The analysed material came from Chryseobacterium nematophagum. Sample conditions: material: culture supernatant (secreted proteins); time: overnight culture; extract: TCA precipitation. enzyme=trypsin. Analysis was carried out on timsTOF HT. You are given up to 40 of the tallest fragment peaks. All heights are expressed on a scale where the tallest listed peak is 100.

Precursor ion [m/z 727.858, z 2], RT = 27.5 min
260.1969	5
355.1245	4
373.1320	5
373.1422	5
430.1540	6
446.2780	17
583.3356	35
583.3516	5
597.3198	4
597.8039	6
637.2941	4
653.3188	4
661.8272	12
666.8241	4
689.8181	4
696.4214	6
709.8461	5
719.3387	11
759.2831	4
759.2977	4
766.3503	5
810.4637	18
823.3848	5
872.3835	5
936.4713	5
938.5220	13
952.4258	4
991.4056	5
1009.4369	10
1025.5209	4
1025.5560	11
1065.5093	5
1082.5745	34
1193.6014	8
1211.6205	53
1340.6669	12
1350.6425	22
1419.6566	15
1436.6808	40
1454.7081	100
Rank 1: NEEGSQNIHWIK
Confidence: 99%
Formula: C63H95N19O21; Share of listed intensity explained: 72%; Source protein: M1 family peptidase (D1632_02925, A0A3M7LHB6); Location: 106-117; Order not shown by the fragments: I11-K12
Fragment assignments:
260.1969 y2
446.2780 y3
583.3356 y4
696.4214 y5
810.4637 y6
938.5220 y7
1025.5560 y8
1082.5745 y9
1211.6205 y10
1340.6669 y11
373.1320 b3
430.1540 b4
759.2831 b7
872.3835 b8
1009.4369 b9
1193.6014 y10-H2O
597.8039 y10-NH3++
661.8272 y11-H2O++
355.1245 b3-H2O
719.3387 parent-NH3++
1454.7081 parent